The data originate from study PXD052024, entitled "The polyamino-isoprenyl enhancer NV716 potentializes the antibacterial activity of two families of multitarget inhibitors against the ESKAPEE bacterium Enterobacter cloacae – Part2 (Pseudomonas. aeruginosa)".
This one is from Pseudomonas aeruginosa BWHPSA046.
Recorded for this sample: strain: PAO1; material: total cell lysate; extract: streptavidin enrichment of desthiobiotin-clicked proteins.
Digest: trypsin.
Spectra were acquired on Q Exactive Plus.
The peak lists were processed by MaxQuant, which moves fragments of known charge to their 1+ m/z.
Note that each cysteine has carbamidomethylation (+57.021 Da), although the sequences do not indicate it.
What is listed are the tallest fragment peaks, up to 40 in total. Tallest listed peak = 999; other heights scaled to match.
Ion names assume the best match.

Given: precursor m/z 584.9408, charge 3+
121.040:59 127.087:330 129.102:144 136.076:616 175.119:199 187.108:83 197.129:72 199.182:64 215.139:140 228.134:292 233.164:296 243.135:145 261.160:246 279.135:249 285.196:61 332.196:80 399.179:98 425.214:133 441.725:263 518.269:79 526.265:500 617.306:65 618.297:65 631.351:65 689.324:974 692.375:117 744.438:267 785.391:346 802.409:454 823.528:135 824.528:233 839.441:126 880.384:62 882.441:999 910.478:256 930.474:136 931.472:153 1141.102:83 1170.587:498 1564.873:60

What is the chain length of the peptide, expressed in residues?
Residue count: 15.

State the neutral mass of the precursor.
First m/z − 1.00728, then × 3: 1751.801 Da.

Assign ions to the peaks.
[(175.119, "y1 +R"), (425.214, "y3 +SY"), (526.265, "y4 +T"), (689.324, "y5 +Y"), (802.409, "y6 +L"), (930.474, "y8 +GA"), (243.135, "b2 +IE"), (880.384, "b8"), (785.391, "y6-NH3"), (215.139, "a2"), (136.076, "imm Y"), (931.472, "y8 isotope")]

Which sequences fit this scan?
IEYSSDQGALYTSYR
Conf.: secure, 99%

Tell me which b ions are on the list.
b2 and b8.

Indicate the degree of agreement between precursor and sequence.
Theory gives m/z 584.9407; the error is then +0.2 ppm.

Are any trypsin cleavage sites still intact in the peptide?
No missed sites.

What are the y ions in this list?
y1, y3, y4, y5, y6 and y8.